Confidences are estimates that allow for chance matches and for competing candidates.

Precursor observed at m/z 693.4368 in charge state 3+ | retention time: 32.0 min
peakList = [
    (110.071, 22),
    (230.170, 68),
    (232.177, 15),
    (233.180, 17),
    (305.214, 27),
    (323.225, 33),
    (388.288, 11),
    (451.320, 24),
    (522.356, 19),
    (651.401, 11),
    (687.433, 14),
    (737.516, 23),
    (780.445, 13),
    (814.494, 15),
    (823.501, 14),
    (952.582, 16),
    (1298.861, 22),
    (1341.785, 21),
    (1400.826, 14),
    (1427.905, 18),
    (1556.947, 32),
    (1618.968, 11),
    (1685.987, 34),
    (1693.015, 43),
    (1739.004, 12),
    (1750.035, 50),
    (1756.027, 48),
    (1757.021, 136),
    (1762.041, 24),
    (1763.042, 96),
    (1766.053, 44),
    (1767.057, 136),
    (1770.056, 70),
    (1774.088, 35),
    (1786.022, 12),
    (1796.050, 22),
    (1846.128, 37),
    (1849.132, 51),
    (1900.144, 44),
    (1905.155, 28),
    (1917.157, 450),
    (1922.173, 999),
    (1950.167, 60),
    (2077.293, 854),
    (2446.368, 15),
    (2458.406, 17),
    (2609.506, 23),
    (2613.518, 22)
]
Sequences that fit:
1. [TMTpro]-K[TMTpro]K[TMTpro]EEEAK[TMTpro]	0.90
Mods: a TMTpro tag on the N-terminus, a TMTpro tag on K1, a TMTpro tag on K2 and a TMTpro tag on K7; Formula: C68[13C]28H164N14[15N]8O26; Calculated monoisotopic mass: 2077.2889 Da; Observed mass: 2077.289 Da; Stretches of unproven order: K2-E3
Assignments: 305.21 is intact tag | 451.32 is y1 | 522.36 is y2 | 651.40 is y3 | 687.43 is parent-H2O^3 | 737.52 is b1 | 780.45 is y4 | 814.49 is b6^2 | 1298.86 is b3 | 1341.79 is y6 | 1427.91 is b4 | 1556.95 is b5

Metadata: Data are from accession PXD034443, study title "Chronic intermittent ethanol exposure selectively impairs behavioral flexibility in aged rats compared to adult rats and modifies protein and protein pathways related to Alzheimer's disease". Biological source: Rattus norvegicus. Conditions of this sample: material: hippocampus; time: young adult (8 weeks old at start); tmt mix: ethanol gavage and water gavage rats; fraction: 9. Digestion of the proteins employed trypsin. The experiment used Q Exactive HF as its mass spectrometer.